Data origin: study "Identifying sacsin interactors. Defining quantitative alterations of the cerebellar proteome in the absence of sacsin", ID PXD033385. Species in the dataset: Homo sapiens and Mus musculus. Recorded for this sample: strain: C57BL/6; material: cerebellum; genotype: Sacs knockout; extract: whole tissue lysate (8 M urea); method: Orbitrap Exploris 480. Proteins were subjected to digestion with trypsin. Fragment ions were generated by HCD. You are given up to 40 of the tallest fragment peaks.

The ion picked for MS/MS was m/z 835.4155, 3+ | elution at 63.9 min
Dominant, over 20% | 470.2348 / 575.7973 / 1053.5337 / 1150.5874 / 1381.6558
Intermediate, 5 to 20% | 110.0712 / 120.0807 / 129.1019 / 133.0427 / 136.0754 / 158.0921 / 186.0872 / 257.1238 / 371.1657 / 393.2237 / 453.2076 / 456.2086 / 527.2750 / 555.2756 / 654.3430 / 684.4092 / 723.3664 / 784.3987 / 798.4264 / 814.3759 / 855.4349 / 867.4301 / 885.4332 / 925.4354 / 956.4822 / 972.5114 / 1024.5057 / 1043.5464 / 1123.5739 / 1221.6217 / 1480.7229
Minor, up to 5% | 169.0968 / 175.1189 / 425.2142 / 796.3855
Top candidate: NAANVPAGTEVVC[+57.0215]APPTAYIDFAR
Confidence in the match: 99%
Molecular formula: C110H170N30O35S | Error: +3.2 ppm | Explained intensity: 84% | Bond coverage: 15 of 23 | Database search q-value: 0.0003 | Precursor neutral mass: 2503.225 Da | Cleavage: one end was not made by the enzyme | Stretches of unproven order: N1-A2, P6-E10, Y19-D21, F22-A23
Interpreted peaks: 120.08 = F immonium, 133.04 = C(cam) immonium, 136.08 = Y immonium, 158.09 = a2, 169.10 = internal PA, 175.12 = y1, 186.09 = b2, 257.12 = b3, 371.17 = b4, 393.22 = y3, 453.21 = b5-NH3, 456.21 = internal PAGTE, 470.23 = b5, 527.28 = y9(2+), 555.28 = internal PAGTEV, 575.80 = y10(2+), 784.40 = y6, 855.43 = y7, 925.44 = b10, 956.48 = y8, 1024.51 = b11, 1053.53 = y9, 1123.57 = b12, 1150.59 = y10, 1221.62 = y11, 1381.66 = y12, 1480.72 = y13